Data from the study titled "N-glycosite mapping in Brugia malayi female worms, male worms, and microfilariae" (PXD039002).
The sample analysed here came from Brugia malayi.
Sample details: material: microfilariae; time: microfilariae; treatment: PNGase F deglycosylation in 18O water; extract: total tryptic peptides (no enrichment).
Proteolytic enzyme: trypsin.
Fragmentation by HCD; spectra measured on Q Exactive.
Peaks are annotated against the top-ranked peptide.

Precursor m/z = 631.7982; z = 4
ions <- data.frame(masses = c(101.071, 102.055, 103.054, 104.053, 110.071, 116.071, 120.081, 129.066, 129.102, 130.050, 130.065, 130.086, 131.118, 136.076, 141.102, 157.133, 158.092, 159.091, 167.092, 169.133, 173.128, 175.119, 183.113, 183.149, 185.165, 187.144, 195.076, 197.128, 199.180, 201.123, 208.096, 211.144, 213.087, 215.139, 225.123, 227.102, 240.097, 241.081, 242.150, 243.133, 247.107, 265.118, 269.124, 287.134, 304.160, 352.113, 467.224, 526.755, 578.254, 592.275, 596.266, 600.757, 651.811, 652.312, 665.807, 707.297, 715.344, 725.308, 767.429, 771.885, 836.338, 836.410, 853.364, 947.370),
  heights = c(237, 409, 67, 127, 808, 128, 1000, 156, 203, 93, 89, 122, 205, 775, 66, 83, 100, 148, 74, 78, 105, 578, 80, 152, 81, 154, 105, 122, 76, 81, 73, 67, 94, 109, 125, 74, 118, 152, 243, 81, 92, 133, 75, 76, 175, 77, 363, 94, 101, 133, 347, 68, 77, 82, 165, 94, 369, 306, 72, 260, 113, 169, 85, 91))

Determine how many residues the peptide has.
It contains 19 residues.

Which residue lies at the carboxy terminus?
That is arginine (R).

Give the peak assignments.
101.071 [Q immonium], 102.055 [E immonium], 104.053 [M immonium], 110.071 [H immonium], 120.081 [F immonium], 136.076 [Y immonium], 158.092 [y1-NH3], 175.119 [y1], 215.139 [int(LE-CO)], 225.123 [b2-NH3], 242.150 [b2], 243.133 [int(LE)], 287.134 [y2-NH3], 304.160 [y2], 467.224 [y3], 526.755 [b8^2], 578.254 [y4-H2O], 592.275 [b9^2], 596.266 [y4], 665.807 [b10^2], 707.297 [y5-H2O], 715.344 [b11^2], 725.308 [y5], 771.885 [b12^2], 836.338 [y6-NH3], 836.410 [b13^2], 853.364 [y6]

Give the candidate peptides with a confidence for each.
* LQQFFNHHMFVLEQEEYER | very high